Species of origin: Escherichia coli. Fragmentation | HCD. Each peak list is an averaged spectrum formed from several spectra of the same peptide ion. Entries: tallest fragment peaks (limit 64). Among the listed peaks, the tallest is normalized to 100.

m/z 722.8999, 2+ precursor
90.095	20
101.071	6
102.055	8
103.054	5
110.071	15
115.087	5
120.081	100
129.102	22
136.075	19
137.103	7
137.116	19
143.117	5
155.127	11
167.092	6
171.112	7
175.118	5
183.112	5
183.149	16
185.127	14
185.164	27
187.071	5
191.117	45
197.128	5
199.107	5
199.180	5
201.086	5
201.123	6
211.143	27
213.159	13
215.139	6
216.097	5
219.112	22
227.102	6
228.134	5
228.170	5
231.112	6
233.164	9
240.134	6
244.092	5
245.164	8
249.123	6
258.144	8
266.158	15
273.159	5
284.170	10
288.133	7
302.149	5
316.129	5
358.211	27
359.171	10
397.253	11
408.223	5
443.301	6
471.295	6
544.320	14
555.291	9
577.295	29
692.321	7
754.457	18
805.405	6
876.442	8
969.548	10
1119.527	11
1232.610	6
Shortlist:
1) AFTGVGGTPLFIEK[+8.0142], probability 99%
Formula: C62[13C]6H105N13[15N]2O19
Calculated mass: 1443.7853 Da
Matched intensity: 46%
Protein match: Glutamate-1-semialdehyde 2,1-aminomutase (hemL, P23893)
Order taken from the database: A1-F2, T3-V5, G6-T8, P9-L10
Annotated peaks:
ion	m/z
y1	155.13
y2	284.17
y3	397.25
y4	544.32
y6	754.46
y9	969.55
b2	219.11
y1-H2O	137.12
y2-H2O	266.16
b3-H2O	302.15
b4-H2O	359.17
a2	191.12
GGT internal	216.10
TGV-H2O internal	240.13
TGV internal	258.14
PLF internal	358.21
PLFI internal	471.30
imm E	102.06
imm F	120.08